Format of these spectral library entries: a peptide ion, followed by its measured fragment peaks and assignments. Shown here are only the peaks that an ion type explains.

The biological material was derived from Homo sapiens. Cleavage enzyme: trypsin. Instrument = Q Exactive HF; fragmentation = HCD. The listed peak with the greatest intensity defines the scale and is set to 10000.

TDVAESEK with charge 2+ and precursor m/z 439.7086
'72.081': 5249 immonium V
'74.061': 4858 a1
'84.045': 2228 immonium E-H2O
'84.081': 10000 immonium K-NH3
'88.040': 865 immonium D
'102.055': 2280 immonium E
'129.102': 9902 y1-H2O
'130.087': 3062 y1-NH3
'147.113': 8438 y1
'189.087': 2756 a2
'217.082': 4700 b2
'258.146': 981 y2-H2O
'276.158': 716 y2
'363.189': 1796 y3
'492.235': 1422 y4
'563.266': 3694 y5
'662.336': 2991 y6
'777.364': 767 y7
Probability: 99%

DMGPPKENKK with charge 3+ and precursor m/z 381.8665
'84.081': 2951 immonium K-NH3
'88.040': 1775 a1
'104.053': 1497 immonium M
'127.087': 7669 GP-CO internal
'129.102': 4002 y1-H2O
'130.086': 1337 y1-NH3
'147.113': 2244 y1
'155.081': 4007 GP internal
'219.080': 9280 a2
'226.155': 405 PK internal
'229.064': 569 b2-H2O
'247.075': 1218 b2
'252.135': 291 GPP internal
'275.208': 396 y2
'304.095': 291 b3
'372.226': 1622 y6^2
'389.250': 589 y3
'411.744': 446 y7-H2O^2
'420.749': 3272 y7^2
'440.256': 984 y8-H2O^2
'440.749': 817 y8-NH3^2
'449.262': 10000 y8^2
'514.781': 662 y9^2
'518.297': 785 y4
'597.335': 1264 PKENK internal
'646.392': 897 y5
'694.389': 498 PPKENK internal
'725.433': 748 y6-H2O
'726.413': 700 y6-NH3
'743.441': 8044 y6
Probability: 99%

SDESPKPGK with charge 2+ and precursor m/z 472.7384
'70.066': 3385 immonium P
'84.045': 2018 immonium E-H2O
'84.081': 5902 immonium K-NH3
'102.055': 2367 immonium E
'129.103': 10000 y1-H2O
'130.086': 1682 y1-NH3
'147.113': 2890 y1
'175.072': 2211 a2
'186.124': 1221 y2-H2O
'203.066': 3707 b2
'301.188': 3936 y3
'332.110': 1339 b3
'412.259': 983 y4-NH3
'526.341': 2191 y5
'613.369': 1853 y6
'724.394': 812 y7-H2O
'742.407': 1429 y7
Probability: 99%

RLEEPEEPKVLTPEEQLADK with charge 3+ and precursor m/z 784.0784
'226.155': 3238 PK internal
'227.103': 410 EP internal
'262.139': 582 y2
'325.225': 365 PKV internal
'333.177': 720 y3
'356.147': 307 EEP internal
'399.236': 502 b3
'438.306': 497 PKVL internal
'446.262': 476 y4
'465.235': 369 y8^2
'484.206': 320 PEEQ internal
'528.278': 1992 b4
'539.354': 1032 PKVLT internal
'554.786': 420 b9^2
'581.295': 274 PEEPK internal
'595.310': 1128 b10-H2O^2
'597.292': 509 PEEQL internal
'604.321': 2093 b10^2
'660.856': 714 b11^2
'661.364': 717 b11^2+i
'668.326': 279 PEEQLA internal
'702.381': 572 b12-H2O^2
'703.368': 694 y6
'711.383': 508 b12^2
'734.409': 1003 y13^2
'754.372': 2047 b6
'778.062': 504 parent-H2O^3
'778.409': 1345 parent-NH3^3
'790.418': 349 y14-NH3^2
'824.432': 470 b14^2
'855.427': 979 a7
'865.410': 322 b7-H2O
'883.416': 10000 b7
'888.953': 369 b15^2
'929.458': 6476 y8
'952.980': 294 b16^2
'953.484': 664 b16^2+i
'1030.506': 3304 y9
'1102.569': 298 b19^2
'1108.571': 968 b9
'1143.590': 3449 y10
'1207.646': 371 b10
'1242.656': 1981 y11
'1421.775': 441 b12
Probability: 99%

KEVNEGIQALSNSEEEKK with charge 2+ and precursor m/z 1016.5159
'240.135': 2175 b2-H2O
'258.146': 918 b2
'275.208': 2817 y2
'357.215': 1840 b3
'404.249': 1070 y3
'454.230': 1393 b4-NH3
'533.292': 1268 y4
'583.278': 948 b5-NH3
'600.300': 2648 b5
'657.326': 1045 b6
'749.368': 940 y6
'753.378': 1389 b7-NH3
'770.406': 3182 b7
'772.868': 1746 y14-NH3^2
'773.365': 2887 y14-NH3^2+i
'863.408': 1248 y7
'887.941': 1698 y16^2
'888.443': 2210 y16^2+i
'898.461': 2431 b8
'943.452': 1015 b17^2
'950.446': 6575 y8
'952.466': 5026 y17^2
'969.498': 1658 b9
'1007.500': 5858 parent-H2O^2
'1008.000': 10000 parent-NH3^2
'1063.524': 2983 y9
'1082.594': 3355 b10
'1134.564': 4464 y10
'1169.617': 928 b11
'1245.595': 2395 y11-NH3
'1262.625': 5523 y11
'1375.713': 1185 y12
'1432.734': 5032 y13
'1499.746': 915 b14
'1561.762': 1870 y14
'1628.765': 1810 b15
'1675.842': 2312 y15
'1757.826': 2143 b16
'1774.896': 1043 y16
'1886.902': 794 y17-NH3
Probability: 99%